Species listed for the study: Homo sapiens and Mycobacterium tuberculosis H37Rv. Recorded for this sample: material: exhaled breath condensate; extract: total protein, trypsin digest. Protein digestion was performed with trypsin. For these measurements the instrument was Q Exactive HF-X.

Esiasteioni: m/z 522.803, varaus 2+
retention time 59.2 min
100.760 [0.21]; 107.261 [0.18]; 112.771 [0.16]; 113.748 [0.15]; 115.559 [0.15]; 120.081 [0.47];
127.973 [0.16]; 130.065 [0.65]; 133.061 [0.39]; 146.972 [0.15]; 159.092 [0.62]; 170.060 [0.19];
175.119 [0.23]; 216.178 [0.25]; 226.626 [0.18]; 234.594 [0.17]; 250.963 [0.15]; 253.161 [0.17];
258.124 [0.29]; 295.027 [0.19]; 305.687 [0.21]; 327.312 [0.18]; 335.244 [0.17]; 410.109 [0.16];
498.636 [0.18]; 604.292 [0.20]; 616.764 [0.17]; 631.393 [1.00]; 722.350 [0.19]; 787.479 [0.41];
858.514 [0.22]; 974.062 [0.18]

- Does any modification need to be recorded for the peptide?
  No, none.

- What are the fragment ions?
  175.12: y1
631.39: y5
787.48: y7
858.51: y8
258.12: b2
120.08: imm(F)
159.09: imm(W)

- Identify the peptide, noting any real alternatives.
  WAGVPIFVR
Est. probability: 0.98

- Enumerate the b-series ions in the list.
  b2.

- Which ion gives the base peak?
  The m/z 631.393 peak is y5, meaning the last 5 residues (PIFVR), charge 1+.

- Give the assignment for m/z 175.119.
  The ion at m/z 175.119 is y1, corresponding to the last residue (R), charge 1+.